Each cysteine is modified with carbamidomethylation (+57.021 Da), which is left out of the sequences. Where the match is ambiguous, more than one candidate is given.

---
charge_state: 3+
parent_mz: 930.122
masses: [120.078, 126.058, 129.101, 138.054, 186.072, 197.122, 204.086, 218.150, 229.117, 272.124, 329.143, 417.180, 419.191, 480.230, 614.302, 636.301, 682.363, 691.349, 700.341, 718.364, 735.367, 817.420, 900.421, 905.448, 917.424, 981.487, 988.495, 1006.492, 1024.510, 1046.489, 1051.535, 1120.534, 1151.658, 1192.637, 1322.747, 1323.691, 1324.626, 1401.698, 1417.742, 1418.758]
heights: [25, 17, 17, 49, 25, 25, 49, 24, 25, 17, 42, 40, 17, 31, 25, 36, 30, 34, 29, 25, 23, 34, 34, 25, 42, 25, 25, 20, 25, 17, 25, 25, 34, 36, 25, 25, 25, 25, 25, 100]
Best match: LDSLTTSFGFPVGAATLMDEVGM[Oxidation]DVAK [low, 60%]
What each peak is: immonium F 120.08 | y1-H2O 129.10 | y2 218.15 | b2 229.12 | y6 636.30 | b7-H2O 700.34 | b7 718.36 | y7 735.37 | y12 1324.63

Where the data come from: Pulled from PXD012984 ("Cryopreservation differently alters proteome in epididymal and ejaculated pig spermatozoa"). The sample was sourced from Sus scrofa domesticus. Sample conditions: material: spermatozoa. Proteolysis was carried out with trypsin. Data were collected on TripleTOF 5600.